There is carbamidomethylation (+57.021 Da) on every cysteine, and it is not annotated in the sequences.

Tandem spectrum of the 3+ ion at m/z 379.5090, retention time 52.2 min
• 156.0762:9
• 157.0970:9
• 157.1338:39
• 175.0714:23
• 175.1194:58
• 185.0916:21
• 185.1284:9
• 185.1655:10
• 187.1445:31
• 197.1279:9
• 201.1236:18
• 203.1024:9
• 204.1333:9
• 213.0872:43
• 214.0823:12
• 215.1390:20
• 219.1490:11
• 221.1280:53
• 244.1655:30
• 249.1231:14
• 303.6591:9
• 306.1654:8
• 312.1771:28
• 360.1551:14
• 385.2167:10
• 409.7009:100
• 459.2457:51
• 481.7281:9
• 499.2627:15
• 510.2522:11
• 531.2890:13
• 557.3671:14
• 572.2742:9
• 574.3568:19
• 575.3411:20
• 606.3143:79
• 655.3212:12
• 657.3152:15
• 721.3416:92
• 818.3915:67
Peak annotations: 175.1194 (y1 +R), 312.1771 (y2 +H), 459.2457 (y3 +F), 606.3143 (y4 +F), 303.6591 (y4^2), 721.3416 (y5 +D), 818.3915 (y6 +P), 409.7009 (y6^2), 481.7281 (y8^2 +GS), 175.0714 (b2 +SS), 214.0823 (b3-18), 157.0970 (int(SP-28)), 185.0916 (int(SP)), 213.0872 (int(PD)), 360.1551 (int(PDF))
Best hit: SSGSPDFFHR
Chance of being right: 99%
Modifications: none
Elemental formula: C50H69N15O16
Monoisotopic mass: 1135.5047 Da
Precursor error: +0.4 ppm
Matched intensity: 60%
Source protein: CRISPR associated protein Cas6 C-terminal domain-containing protein (aq_173, O66560)
Protein positions: 76-85
Order taken from the database: G3-S4

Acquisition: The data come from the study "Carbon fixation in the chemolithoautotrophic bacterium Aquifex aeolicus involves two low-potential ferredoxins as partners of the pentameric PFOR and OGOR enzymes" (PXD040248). Source species: Aquifex aeolicus. Sample details: strain: VF5; material: cells; medium: SME mineral medium with thiosulfate under H2/CO2; time: late exponential phase; extract: total protein extract (5% SDS), S-Trap digestion. Proteins were cut into peptides with trypsin. Mass spectrometer: Q Exactive. Fragmentation method: HCD.